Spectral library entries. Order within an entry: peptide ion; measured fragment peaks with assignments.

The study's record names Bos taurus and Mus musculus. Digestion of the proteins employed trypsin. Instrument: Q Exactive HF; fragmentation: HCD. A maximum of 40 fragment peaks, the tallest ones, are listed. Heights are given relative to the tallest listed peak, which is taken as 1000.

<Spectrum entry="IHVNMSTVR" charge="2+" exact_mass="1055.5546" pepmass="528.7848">
<mass_to_charge>86.0968 110.0714 129.1023 131.1179 136.0758 147.1128 166.0612 175.1186 199.1806 209.1398 213.7984 223.1565 225.1242 227.1743 234.1235 237.1342 242.1500 243.1344 251.1498 257.1607 258.1458 271.1764 275.1723 284.1713 288.2030 302.1841 350.2175 380.2295 388.2552 440.1782 462.2694 466.3475 470.3121 472.2430 510.3394 593.3045 686.4224 707.3496 806.4179 815.4641</mass_to_charge>
<h>756 523 113 189 70 97 612 441 97 282 185 222 92 146 360 196 180 98 877 75 78 79 73 126 112 80 190 94 135 69 71 76 77 466 537 115 107 754 1000 105</h>
<assignment>"imm(L/I)" "imm(H)" "" "" "" "" "" "y1" "" "int. HV-CO" "" "a2" "" "" "" "int. HV" "" "" "b2" "y2-NH3" "" "" "" "" "" "" "b3" "" "" "" "y4" "" "" "y8++" "" "y5" "" "y6" "y7" ""</assignment>
</Spectrum>
Probability correct: 99%

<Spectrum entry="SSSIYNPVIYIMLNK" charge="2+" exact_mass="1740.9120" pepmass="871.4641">
<mass_to_charge>120.0809 129.1021 135.0806 136.0754 157.0603 163.1117 169.1338 173.1283 197.1273 201.1234 215.1383 226.0816 242.1498 244.0926 249.1595 261.1545 262.1032 277.1535 278.1141 310.2110 311.1714 329.1813 357.1747 374.2401 390.2398 408.1925 424.2537 473.2757 505.2772 586.3627 587.3207 618.3575 717.3923 781.4212 874.4334 894.5054 973.5079 1090.6265 1204.6681 1367.7412</mass_to_charge>
<h>355 238 136 509 166 249 191 291 311 200 136 429 198 1000 155 319 210 217 222 327 165 255 414 184 159 144 141 432 451 369 141 192 242 513 173 263 158 779 233 155</h>
<assignment>"" "y1-H2O" "" "imm(Y)" "b2-H2O" "" "int. PV-CO" "int. SI-CO" "int. PV" "int. SI" "" "" "" "b3-H2O" "int. IY-CO" "y2" "b3" "int. IY" "int. YN" "int. PVI" "int. NPV" "" "b4-H2O" "y3" "" "int. YIM" "int. NPVI" "int. PVIY" "y4" "" "" "y5" "int. PVIYIM" "y6" "" "y7" "" "y9" "y10" "y11"</assignment>
</Spectrum>
Probability correct: 99%